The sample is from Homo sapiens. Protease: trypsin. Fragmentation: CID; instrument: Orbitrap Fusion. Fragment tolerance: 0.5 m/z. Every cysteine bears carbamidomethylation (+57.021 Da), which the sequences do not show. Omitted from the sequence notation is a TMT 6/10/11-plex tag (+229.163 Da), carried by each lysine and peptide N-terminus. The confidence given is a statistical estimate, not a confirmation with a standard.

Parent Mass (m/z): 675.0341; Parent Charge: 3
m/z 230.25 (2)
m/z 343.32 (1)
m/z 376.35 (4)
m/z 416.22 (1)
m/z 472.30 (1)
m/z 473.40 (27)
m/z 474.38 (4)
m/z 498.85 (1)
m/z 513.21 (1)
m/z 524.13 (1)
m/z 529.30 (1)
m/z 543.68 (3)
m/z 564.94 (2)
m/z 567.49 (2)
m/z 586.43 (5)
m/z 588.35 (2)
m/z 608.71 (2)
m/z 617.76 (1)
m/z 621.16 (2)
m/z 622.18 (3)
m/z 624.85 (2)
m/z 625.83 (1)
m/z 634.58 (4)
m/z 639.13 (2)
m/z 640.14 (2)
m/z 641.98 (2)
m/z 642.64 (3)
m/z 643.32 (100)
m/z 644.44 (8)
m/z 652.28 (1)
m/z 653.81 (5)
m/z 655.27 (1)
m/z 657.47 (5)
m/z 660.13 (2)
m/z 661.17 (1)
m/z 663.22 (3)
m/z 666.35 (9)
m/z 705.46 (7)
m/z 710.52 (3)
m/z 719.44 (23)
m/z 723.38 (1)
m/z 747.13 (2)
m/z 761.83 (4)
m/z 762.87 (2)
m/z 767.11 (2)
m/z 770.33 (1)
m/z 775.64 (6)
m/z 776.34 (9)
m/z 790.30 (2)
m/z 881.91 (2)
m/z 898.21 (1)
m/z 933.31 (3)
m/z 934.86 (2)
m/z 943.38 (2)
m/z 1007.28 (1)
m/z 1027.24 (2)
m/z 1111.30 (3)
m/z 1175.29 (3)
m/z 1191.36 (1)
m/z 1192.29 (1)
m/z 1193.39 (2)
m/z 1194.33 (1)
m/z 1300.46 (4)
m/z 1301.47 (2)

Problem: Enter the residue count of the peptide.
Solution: A total of 15 residues.

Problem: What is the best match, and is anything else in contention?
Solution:
1. GELGPSQEGSEHIPK [secure]

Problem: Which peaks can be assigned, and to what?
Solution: [(376.35, "y1"), (473.40, "y2"), (474.38, "y2 isotope"), (641.98, "b11-H2O++"), (666.35, "b5-NH3"), (705.46, "y4-H2O"), (719.44, "y11++ or b12++"), (776.34, "b13++")]

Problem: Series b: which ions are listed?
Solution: b13.

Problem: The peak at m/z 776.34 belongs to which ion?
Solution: Peak at m/z 776.34, assigned b13++: the first 13 residues (GELGPSQEGSEHI), charge 2+.

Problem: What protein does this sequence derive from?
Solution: Isoform 12 of Sorbin and SH3 domain-containing protein 1 (SORBS1, Q9BX66-12), residues 664 to 678.